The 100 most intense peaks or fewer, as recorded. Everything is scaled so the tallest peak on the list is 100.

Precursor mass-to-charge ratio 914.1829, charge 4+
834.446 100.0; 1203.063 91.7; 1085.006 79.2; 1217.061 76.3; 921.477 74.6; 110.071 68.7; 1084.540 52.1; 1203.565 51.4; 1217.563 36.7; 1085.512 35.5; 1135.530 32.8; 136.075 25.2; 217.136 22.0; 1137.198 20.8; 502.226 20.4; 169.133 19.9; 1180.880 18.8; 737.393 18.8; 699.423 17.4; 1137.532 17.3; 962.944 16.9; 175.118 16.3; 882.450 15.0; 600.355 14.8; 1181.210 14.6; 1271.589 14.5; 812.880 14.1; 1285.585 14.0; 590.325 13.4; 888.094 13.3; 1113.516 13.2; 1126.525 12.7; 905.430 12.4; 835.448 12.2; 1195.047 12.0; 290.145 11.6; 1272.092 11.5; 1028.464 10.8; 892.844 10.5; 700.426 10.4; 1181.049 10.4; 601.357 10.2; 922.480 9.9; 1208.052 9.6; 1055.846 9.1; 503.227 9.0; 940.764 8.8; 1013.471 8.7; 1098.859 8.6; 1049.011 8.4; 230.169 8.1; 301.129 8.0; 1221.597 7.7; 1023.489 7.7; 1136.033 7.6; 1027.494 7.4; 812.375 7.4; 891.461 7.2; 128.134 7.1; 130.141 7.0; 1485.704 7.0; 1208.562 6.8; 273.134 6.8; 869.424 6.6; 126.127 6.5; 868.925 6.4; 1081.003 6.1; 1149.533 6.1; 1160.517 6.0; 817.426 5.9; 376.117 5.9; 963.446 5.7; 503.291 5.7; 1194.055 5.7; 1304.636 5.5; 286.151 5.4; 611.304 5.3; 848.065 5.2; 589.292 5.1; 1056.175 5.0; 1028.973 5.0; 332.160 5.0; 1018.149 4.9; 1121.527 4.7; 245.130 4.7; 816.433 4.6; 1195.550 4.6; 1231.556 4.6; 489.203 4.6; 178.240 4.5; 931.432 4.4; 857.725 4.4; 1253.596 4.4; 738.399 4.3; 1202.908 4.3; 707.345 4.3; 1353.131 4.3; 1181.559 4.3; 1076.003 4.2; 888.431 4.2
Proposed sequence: IMDELFQDRFFTREPQDTYHYSPFSSLQR [firm]
PTMs: none; Chemical formula: C165H237N43O50S; Error: -0.6 ppm; Share of listed intensity explained: 64%; From protein: Clusterin (CLU, A0ABI7ZKA1); Neutral mass: 3652.702 Da; Residues the ladder does not order: F6-D8, F10-Q16, S26-Q28
Peak identities:
  834.446 y7
  1085.006 b17++
  1217.061 b19++
  921.477 y8
  110.071 imm(H)
  1084.540 y9
  1217.563 b19++ isotope
  1085.512 b17++ isotope
  1135.530 b18++
  136.075 imm(Y)
  217.136 a2
  1137.198 y27+++
  1180.880 y28+++
  737.393 y6
  1137.532 y27+++ isotope
  175.118 y1
  1181.210 y28+++ isotope
  1285.585 b20++
  590.325 y5
  888.094 y21+++
  1126.525 b18-H2O++
  835.448 y7 isotope
  922.480 y8 isotope
  1208.052 b19-H2O++
  1055.846 y25+++
  940.764 b22+++
  1098.859 y26+++
  301.129 internal YH
  1221.597 y10
  1136.033 b18++ isotope
  1027.494 b16++
  128.134 reporter
  130.141 reporter
  1485.704 y12
  1208.562 b19-H2O++ isotope
  273.134 internal YH-CO
  126.127 reporter
  817.426 y7-NH3
  376.117 internal MDE
  503.291 y4
  286.151 y2-NH3
  611.304 y10++
  1056.175 y25+++ isotope
  332.160 a3
  1018.149 y24+++
  245.130 b2
  816.433 y7-H2O
  489.203 b4
  1253.596 y20++
  738.399 y6 isotope
  1076.003 b17-H2O++
  888.431 y21+++ isotope

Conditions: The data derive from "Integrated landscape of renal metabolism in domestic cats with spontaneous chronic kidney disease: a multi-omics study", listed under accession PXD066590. The sample derives from Felis catus. Recorded for this sample: material: kidney medulla. Proteins were digested with trypsin. Measurements were performed with Orbitrap Fusion Lumos as the instrument.